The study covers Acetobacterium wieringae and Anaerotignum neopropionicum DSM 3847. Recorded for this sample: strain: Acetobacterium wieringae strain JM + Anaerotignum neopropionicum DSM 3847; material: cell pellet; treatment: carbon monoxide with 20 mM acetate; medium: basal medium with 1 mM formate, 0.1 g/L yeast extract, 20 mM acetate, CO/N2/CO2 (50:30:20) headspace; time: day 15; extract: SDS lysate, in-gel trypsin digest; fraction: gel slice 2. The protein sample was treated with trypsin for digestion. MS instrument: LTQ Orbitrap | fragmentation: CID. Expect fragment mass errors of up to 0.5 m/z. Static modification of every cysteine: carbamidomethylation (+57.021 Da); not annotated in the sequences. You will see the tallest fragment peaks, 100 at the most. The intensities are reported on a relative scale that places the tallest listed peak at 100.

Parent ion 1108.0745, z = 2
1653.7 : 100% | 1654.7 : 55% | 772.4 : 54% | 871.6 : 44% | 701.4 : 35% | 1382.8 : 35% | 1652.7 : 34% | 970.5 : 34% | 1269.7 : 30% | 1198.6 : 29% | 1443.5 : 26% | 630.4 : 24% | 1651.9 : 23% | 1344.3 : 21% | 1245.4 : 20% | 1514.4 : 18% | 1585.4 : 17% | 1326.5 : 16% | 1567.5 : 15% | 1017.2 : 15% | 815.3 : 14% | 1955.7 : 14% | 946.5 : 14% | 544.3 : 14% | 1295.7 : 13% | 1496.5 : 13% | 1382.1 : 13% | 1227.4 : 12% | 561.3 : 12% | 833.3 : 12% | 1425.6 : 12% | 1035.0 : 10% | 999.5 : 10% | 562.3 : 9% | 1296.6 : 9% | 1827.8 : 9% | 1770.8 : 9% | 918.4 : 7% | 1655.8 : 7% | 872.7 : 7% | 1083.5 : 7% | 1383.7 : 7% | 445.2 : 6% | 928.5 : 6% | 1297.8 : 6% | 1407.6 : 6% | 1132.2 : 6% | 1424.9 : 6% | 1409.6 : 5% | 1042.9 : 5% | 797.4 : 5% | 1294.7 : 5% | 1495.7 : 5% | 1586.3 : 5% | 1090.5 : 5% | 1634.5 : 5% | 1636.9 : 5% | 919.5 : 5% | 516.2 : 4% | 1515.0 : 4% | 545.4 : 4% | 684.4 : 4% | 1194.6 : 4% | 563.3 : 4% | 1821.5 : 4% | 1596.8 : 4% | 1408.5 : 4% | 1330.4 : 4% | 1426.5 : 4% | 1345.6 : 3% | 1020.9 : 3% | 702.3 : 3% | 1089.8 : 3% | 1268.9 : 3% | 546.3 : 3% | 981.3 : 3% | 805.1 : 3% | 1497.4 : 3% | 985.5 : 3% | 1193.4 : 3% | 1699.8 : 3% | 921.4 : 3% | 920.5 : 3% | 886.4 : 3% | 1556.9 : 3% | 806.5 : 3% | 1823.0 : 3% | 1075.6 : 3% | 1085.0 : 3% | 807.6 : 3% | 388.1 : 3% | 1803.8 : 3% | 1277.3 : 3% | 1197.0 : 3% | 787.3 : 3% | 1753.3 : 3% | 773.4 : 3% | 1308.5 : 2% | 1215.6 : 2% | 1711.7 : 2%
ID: SGETEDTIIADIVVAANAGQIK
Confidence: very strong, 99%
Modifications: none; Calculated monoisotopic mass: 2214.1380 Da; Intensity explained: 53%; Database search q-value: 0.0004; Organism: Anaerotignum neopropionicum
Identified fragments: y8 at 772.4 | y9 at 871.6 | y7 at 701.4 | y14 at 1382.8 | y10 at 970.5 | y13 at 1269.7 | y12 at 1198.6 | b14 at 1443.5 | y6 at 630.4 | b13 at 1344.3 | b12 at 1245.4 | b13-H2O at 1326.5 | b10 at 1017.2 | b8-H2O at 815.3 | b20 at 1955.7 | b9 at 946.5 | b15-H2O at 1496.5 | b12-H2O at 1227.4 | b8 at 833.3 | b14-H2O at 1425.6 | b10-H2O at 999.5 | b19 at 1827.8 | b18 at 1770.8 | a9 at 918.4 | y9 isotope at 872.7 | y11 at 1083.5 | y14 isotope at 1383.7 | y4 at 445.2 | b9-H2O at 928.5 | b11 at 1132.2 | y15 at 1495.7 | y5 at 516.2 | y7-NH3 at 684.4 | y16 at 1596.8 | b14-H2O isotope at 1426.5 | b15-H2O isotope at 1497.4 | b17 at 1699.8 | y18-H2O at 1823.0 | y3 at 388.1 | y8 isotope at 773.4